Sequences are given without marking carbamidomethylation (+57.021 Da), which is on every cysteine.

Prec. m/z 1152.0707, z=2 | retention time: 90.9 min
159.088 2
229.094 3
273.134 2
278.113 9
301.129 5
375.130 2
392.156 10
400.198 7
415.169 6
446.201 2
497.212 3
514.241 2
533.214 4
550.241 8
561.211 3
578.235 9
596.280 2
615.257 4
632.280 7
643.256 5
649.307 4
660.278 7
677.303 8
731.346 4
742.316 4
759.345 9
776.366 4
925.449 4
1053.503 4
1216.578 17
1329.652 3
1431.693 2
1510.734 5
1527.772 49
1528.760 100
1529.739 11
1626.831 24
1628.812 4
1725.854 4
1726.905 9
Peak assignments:
925.449,y8
1053.503,y9 +Q
1216.578,y10 +Y
1329.652,y11 +I
1527.772,y13 +PT
1626.831,y14 +V
278.113,b2 +YN
392.156,b3 +N
578.235,b4 +W
677.303,b5 +V
776.366,b6 +V
1510.734,y13-NH3
375.130,b3-NH3
561.211,b4-NH3
660.278,b5-NH3
759.345,b6-NH3
550.241,a4
649.307,a5
229.094,internal NN
273.134,internal NW-CO
301.129,internal NW
400.198,internal NWV
415.169,internal NNW
514.241,internal NNWV
Rank 1: YNNWVVPTIYQGMYNAITR, high, 99%
Mods: none | Elemental formula: C106H155N27O29S | Theoretical neutral mass: 2302.1205 Da | Error: +2.8 ppm | Matched intensity: 55% | Source protein: NADP-dependent oxidoreductase domain-containing protein (SMACR_09251, A0A8S8ZJJ8) | Residues: 202-220 | Taxon: Sordaria macrospora | Precursor neutral mass: 2302.127 Da | Stretches of unproven order: Y1-N2, P7-T8, G12-R19

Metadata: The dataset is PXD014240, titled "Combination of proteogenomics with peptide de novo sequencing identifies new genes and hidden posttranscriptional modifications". The biological source of the sample is Sordaria macrospora. Conditions of this sample: strain: R19027 (wild type); genotype: wild type; genome: PRJNA391581; material: mycelium; time: 7 days; medium: BMM liquid medium; method: trypsin digestion, pH 8. Cleavage enzyme: trypsin.